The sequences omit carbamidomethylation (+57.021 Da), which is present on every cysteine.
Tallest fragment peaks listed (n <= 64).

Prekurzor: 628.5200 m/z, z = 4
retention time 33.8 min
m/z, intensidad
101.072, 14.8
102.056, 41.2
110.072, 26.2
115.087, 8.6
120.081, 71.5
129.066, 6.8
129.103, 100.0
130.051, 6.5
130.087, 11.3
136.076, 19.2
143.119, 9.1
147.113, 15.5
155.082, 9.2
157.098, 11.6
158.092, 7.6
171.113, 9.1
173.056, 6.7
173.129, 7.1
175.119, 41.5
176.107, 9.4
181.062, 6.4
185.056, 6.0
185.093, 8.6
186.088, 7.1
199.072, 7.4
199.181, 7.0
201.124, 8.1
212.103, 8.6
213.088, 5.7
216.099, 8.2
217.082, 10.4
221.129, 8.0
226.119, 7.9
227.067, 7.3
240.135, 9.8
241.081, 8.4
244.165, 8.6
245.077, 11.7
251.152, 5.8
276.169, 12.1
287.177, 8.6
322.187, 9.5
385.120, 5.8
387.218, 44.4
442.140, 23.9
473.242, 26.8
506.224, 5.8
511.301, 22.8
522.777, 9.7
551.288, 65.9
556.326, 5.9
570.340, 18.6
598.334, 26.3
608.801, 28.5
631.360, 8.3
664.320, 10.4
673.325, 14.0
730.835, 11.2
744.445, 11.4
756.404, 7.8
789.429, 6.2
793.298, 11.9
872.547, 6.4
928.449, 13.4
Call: FKDDDGDEEDEN[Deamidated]GVGDAELRER
Confidence: 90%
Chemical formula: C100H151N29O47 | Calculated monoisotopic mass: 2510.0317 Da | Precursor mass error: +7.6 ppm | Explained intensity: 44% | Protein: Zinc finger CCHC domain-containing protein 8 (ZCCHC8, Q6NZY4) | Neutral mass: 2510.051 Da | Order not shown by the fragments: F1-K2, D5-D7, G15-D16, A17-E18, L19-E21
Assignments:
| m/z | ion |
|---|---|
| 102.056 | Imm-E |
| 120.081 | Imm-F |
| 158.092 | y1-NH3 |
| 175.119 | y1 |
| 276.169 | b2 |
| 287.177 | y4(2+) |
| 387.218 | y6(2+) |
| 473.242 | y8(2+) |
| 506.224 | b4 |
| 522.777 | y9(2+) |
| 551.288 | y10(2+) |
| 556.326 | y4-NH3 |
| 608.801 | y11(2+) |
| 664.320 | y12-H2O(2+) |
| 673.325 | y12(2+) |
| 730.835 | y13(2+) |
| 756.404 | y6-NH3 |
| 793.298 | b7 |
| 928.449 | y8-NH3 |

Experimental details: This sample is of Homo sapiens origin. Sample details: material: peripheral blood mononuclear cells; treatment: inflammatory stimulation plus dexamethasone; extract: nuclear proteins; method: Q Exactive LC-MS/MS. Digest: trypsin. The data were collected using HCD fragmentation.